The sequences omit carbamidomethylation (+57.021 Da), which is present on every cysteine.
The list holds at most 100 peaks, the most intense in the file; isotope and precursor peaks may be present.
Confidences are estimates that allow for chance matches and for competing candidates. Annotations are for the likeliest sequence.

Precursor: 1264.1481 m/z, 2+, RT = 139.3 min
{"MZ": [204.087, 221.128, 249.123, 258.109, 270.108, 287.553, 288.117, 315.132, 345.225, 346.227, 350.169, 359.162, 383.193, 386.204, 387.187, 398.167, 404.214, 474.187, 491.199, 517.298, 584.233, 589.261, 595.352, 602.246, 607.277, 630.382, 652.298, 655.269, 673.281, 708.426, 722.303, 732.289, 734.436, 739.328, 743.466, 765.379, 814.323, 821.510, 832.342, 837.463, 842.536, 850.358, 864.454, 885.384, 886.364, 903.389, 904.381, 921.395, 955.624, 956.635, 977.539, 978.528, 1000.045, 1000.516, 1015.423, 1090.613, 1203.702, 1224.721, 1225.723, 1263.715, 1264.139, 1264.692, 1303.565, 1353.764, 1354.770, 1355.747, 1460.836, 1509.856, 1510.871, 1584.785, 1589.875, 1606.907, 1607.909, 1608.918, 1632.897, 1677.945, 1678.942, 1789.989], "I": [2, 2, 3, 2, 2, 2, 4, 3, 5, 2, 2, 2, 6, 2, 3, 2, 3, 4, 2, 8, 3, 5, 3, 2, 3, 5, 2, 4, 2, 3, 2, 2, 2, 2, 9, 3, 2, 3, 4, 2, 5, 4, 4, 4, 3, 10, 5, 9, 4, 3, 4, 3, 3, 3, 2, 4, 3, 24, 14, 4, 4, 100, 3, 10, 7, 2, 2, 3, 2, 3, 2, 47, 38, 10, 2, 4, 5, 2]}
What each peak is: 404.214 is y3, 517.298 is y4, 630.382 is y5, 743.466 is y6, 842.536 is y7, 955.624 is y8, 1224.721 is y11, 1353.764 is y12, 1509.856 is y14, 1606.907 is y15, 1677.945 is y16, 249.123 is b2, 350.169 is b3, 607.277 is b6, 722.303 is b7, 850.358 is b8, 921.395 is b9, 386.204 is y3-H2O, 387.187 is y3-NH3, 1589.875 is y15-NH3, 589.261 is b6-H2O, 832.342 is b8-H2O, 903.389 is b9-H2O, 221.128 is a2, 258.109 is internal QE, 270.108 is internal PGD, 288.117 is internal TGE, 315.132 is internal ADQ, 383.193 is internal PGVE, 956.635 is y8 13C, 1225.723 is y11 13C, 1354.770 is y12 13C, 1510.871 is y14 13C, 1607.909 is y15 13C, 1608.918 is y15 13C2, 1678.942 is y16 13C
Call: TFTGEADQAPGVEPGDIVLLLQEK (99%)
Modified residues: none
Precursor error: -1.5 ppm
Intensity explained: 55%
Backbone bonds with an ion: 15 of 23
Protein match: DnaJ homolog subfamily A member 2 (DNAJA2, O60884)
Protein positions: 232-255
Neutral mass: 2526.282 Da
Residues the ladder does not order: T1-F2, G4-A6, G11-V12, P14-D16, Q22-K24

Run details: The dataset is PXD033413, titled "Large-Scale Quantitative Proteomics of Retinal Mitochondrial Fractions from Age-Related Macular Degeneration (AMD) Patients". The sample was prepared from Homo sapiens. Sample conditions: material: retinal pigment epithelium, organelle-enriched fraction; clinical group: early AMD (Minnesota Grading System stage 2). Digestion of the proteins employed trypsin. Run on Orbitrap Fusion Lumos.